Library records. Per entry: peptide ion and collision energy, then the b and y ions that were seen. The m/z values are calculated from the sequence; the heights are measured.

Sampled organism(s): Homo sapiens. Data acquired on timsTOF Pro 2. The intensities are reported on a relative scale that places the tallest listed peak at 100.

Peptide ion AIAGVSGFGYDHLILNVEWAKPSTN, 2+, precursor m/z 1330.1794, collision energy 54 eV
546.288	100	y5
803.405	19	y7
932.447	53	y8
1401.716	21	b14
1628.843	19	b16

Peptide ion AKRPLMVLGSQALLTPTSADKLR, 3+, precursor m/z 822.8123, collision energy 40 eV
288.203	20	y2
395.725	29	y7++
398.747	13	b7++
416.298	7	y3
444.251	46	y8++
455.289	27	b8++
483.799	15	b9++
494.775	27	y9++
527.315	32	b10++
531.325	27	y4
551.317	39	y10++
566.377	36	b5
591.345	40	b11++
602.362	8	y5
607.859	22	y11++
626.863	100	b12++
643.377	13	y12++
683.405	6	b13++
689.394	27	y6
697.418	16	b6
739.947	49	b14++
790.442	17	y7
790.471	18	b15++
796.486	6	b7
835.975	31	y16++
887.495	87	y8
889.521	27	b17++
909.570	32	b8
951.030	14	y18++
966.592	24	b9
988.542	28	y9
1007.572	71	y19++
1053.624	6	b10
1056.098	19	y20++
1101.626	21	y10
1181.682	7	b11
1214.710	29	y11
1252.719	29	b12
1285.747	27	y12
1365.803	16	b13
1557.859	13	y15
1579.935	6	b15

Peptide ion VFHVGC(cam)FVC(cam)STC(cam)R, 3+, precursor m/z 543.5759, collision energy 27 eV
335.150	7	y2
342.134	16	y5++
384.203	23	b3
424.200	12	b7++
436.197	13	y3
465.202	12	y7++
473.734	3	b8++
483.271	16	b4
523.229	45	y4
540.293	8	b5
553.749	13	b9++
683.260	100	y5
691.792	6	y11++
700.324	10	b6
782.328	8	y6
847.392	3	b7
946.460	7	b8
1146.449	3	y9
1245.517	3	y10